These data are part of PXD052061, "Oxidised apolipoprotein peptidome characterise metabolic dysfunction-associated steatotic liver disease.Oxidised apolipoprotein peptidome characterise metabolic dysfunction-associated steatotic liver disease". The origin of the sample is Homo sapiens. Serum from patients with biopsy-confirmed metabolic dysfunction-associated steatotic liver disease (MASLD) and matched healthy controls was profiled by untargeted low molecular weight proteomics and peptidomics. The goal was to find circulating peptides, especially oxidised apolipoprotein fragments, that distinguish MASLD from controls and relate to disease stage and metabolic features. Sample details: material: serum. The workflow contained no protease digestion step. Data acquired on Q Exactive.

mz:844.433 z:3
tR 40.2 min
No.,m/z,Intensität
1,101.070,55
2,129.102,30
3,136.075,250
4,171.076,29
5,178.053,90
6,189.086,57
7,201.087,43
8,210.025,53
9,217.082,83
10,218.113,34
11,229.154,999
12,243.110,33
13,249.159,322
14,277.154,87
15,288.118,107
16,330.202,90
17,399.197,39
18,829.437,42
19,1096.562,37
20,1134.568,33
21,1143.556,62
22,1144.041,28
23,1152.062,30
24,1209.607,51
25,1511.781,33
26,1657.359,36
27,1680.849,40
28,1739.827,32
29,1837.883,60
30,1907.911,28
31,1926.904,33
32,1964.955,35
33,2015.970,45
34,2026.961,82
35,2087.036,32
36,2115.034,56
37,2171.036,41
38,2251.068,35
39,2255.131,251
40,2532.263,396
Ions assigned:
229.15: y2
330.20: y3
2255.13: y20
1209.61: y21^2
277.15: b2
2015.97: b17
2115.03: b18
1152.06: b20^2
1143.56: b20-NH3^2
249.16: a2
171.08: TS-H2O internal
189.09: TS internal
217.08: DT internal
243.11: NQ internal
101.07: Imm-Q
136.08: Imm-Y
Peptide call: IYGNQDTSSQLKKFYNQVSTPL
Confidence: probable
Modified residues: none | Chemical formula: C113H175N29O37 | Monoisotopic mass: 2530.2704 Da | Share of listed intensity explained: 64% | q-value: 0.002 | Protein's organism: Homo sapiens | Observed mass: 2530.277 Da